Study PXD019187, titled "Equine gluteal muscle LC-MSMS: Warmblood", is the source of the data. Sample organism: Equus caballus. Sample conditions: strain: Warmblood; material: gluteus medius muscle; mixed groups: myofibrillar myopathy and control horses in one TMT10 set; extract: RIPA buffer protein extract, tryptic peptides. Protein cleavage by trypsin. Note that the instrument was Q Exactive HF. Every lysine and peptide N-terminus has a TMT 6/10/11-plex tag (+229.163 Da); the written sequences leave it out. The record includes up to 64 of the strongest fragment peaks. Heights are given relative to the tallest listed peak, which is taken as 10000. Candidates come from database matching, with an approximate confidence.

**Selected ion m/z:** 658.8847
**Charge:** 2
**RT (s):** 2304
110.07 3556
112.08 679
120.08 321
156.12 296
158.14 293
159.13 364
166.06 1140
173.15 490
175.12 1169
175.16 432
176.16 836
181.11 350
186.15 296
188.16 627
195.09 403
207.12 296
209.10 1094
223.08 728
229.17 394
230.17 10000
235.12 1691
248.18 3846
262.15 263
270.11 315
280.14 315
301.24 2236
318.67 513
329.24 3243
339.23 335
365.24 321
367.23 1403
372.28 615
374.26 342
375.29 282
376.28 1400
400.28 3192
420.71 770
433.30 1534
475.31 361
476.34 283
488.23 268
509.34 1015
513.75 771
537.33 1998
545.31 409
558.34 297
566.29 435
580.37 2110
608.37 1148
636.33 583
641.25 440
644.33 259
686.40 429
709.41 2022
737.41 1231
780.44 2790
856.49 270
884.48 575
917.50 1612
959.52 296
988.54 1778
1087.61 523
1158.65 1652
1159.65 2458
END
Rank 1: VAHAEFGK (near certain)
Modified residues: only the fixed ones
Molecular formula: C55[13C]8H99N13[15N]2O15
Calculated mass: 1315.7654 Da
Error: -8.0 ppm
Protein match: Dihydrodiol dehydrogenase (DHDH, F7C081)
Protein's organism: Equus caballus
Observed mass: 1315.755 Da
Order not fixed by the main ion series: none
Peaks accounted for: y1 (376.28) | y2 (433.30) | y3 (580.37) | y4 (709.41) | y5 (780.44) | y6 (917.50) | y7 (988.54) | b1 (329.24) | b2 (400.28) | b3 (537.33) | b4 (608.37) | b5 (737.41) | b6 (884.48) | a1 (301.24) | a2 (372.28) | a3 (509.34) | a6 (856.49) | internal AH-CO (181.11) | internal AH (209.10) | internal AHA (280.14) | Imm-H (110.07) | Imm-F (120.08) | cleaved tag (230.17)